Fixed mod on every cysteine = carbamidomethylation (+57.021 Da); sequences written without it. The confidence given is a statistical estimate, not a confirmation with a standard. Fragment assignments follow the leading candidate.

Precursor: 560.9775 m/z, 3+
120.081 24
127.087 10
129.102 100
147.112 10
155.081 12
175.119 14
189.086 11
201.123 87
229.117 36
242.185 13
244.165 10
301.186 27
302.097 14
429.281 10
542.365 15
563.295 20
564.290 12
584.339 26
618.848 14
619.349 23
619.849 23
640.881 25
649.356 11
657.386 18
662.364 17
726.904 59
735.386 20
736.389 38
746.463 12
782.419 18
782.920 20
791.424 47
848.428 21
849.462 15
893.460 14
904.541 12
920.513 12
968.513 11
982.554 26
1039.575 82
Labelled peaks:
- 147.112: y1 +K
- 244.165: y2 +P
- 301.186: y3 +G
- 429.281: y4 +K
- 542.365: y5 +L
- 657.386: y6 +D
- 982.554: y9 +PEV
- 1039.575: y10 +G
- 584.339: y11 2+ +K
- 640.881: y12 2+ +L
- 726.904: y14 2+ +GD
- 791.424: y15 2+ +E
- 229.117: b2 +VE
- 129.102: y1-H2O
- 782.419: y15-H2O 2+
- 201.123: a2
- 127.087: int(GP-CO)
- 155.081: int(GP)
- 242.185: int(LK)
- 302.097: int(EGD)
- 782.920: y15-H2O 2+ iso1
Peptide: VEGDLKGPEVDLKGPK
Confidence: 50%
Also possible: VEGDLKGPEVDIKGPK (confidence 50%)
The sequence fits with Ile and with Leu.

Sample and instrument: The biological material was derived from Homo sapiens. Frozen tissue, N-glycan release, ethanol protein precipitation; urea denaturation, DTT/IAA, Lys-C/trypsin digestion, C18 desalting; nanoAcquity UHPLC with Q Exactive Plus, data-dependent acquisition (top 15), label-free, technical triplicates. Proteins were digested with trypsin. The technique used to fragment the peptides was HCD.